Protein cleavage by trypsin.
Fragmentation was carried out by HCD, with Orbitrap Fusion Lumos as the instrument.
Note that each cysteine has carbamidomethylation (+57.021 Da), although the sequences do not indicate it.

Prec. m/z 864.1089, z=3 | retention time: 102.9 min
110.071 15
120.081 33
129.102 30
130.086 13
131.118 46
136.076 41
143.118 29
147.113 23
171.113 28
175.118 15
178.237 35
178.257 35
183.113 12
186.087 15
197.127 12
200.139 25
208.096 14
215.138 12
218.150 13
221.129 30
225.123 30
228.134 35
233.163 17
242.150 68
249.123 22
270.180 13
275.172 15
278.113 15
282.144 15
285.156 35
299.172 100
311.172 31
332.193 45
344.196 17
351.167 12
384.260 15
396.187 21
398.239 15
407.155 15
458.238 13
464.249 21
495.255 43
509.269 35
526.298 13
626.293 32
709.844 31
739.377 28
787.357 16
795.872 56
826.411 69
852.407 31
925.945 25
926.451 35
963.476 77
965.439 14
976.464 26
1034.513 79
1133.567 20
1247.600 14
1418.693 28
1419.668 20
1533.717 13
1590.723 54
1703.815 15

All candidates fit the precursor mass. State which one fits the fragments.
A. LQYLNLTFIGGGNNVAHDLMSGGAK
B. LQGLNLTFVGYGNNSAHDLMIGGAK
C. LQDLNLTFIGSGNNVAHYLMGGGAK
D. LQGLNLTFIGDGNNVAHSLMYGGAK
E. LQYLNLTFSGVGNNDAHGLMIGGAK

Candidate D, LQGLNLTFIGDGNNVAHSLMYGGAK. Matches (b and y ions) = 5 for A, 11 for B, 5 for C, 24 for D and 5 for E.

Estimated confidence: 99%
Peak identities: {"110.07": "imm(H)", "120.08": "imm(F)", "129.10": "y1-H2O", "130.09": "y1-NH3", "136.08": "imm(Y)", "143.12": "int GL-CO", "147.11": "y1", "171.11": "int GL", "186.09": "int QG", "197.13": "int LT-H2O", "200.14": "y2-H2O", "215.14": "int LT", "218.15": "y2", "221.13": "int TF-CO", "225.12": "b2-NH3", "228.13": "int LN", "242.15": "b2", "249.12": "int TF", "275.17": "y3", "278.11": "int YGG", "282.14": "b3-NH3", "285.16": "int GLN", "299.17": "b3", "332.19": "y4", "398.24": "int GLNL", "495.26": "y5", "509.27": "b5-NH3", "526.30": "b5", "626.29": "y6", "709.84": "y14++", "739.38": "y7", "787.36": "y16-NH3++", "795.87": "y16++", "826.41": "y8", "852.41": "y17++", "925.95": "y18++", "926.45": "y18++ isotope", "963.48": "y9", "976.46": "y19++", "1034.51": "y10", "1133.57": "y11", "1247.60": "y12", "1418.69": "y14", "1533.72": "y15", "1590.72": "y16", "1703.82": "y17"}